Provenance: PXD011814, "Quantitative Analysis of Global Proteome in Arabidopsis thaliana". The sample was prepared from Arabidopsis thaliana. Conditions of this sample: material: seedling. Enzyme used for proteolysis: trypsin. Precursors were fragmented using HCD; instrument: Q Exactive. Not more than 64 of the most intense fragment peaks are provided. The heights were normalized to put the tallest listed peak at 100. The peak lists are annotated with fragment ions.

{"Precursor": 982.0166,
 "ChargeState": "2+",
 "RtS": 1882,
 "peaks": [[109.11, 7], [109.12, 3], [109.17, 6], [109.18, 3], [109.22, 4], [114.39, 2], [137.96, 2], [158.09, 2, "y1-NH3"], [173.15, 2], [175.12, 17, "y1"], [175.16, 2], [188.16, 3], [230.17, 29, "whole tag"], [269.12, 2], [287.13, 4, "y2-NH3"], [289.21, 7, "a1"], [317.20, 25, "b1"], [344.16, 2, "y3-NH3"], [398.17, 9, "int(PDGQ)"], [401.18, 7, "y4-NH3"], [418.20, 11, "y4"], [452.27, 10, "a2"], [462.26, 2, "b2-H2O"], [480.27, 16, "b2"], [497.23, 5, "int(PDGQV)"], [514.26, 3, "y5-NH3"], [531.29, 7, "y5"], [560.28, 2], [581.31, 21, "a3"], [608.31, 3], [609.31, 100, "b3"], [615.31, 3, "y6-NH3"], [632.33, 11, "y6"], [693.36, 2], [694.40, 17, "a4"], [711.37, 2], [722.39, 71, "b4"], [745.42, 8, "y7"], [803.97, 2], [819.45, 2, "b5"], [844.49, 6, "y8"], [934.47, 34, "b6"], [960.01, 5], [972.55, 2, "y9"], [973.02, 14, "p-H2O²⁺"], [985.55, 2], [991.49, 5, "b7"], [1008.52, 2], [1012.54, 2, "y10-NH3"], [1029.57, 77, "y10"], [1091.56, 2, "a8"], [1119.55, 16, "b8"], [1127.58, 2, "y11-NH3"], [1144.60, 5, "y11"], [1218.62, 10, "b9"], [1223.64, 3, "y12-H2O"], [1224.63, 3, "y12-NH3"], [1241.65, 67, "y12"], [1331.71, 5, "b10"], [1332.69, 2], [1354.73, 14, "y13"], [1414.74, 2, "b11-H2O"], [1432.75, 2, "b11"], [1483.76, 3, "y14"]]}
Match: [+229.1629]-SYELPDGQVITIGGER [very high]
Molecular formula: C83[13C]4H140N21[15N]O29; Monoisotopic mass: 1962.0261 Da; Precursor error: -3.8 ppm; Cleavages seen: 13 of 15; Source protein: Actin-11 (ACT11, P53496); Neutral mass: 1962.019 Da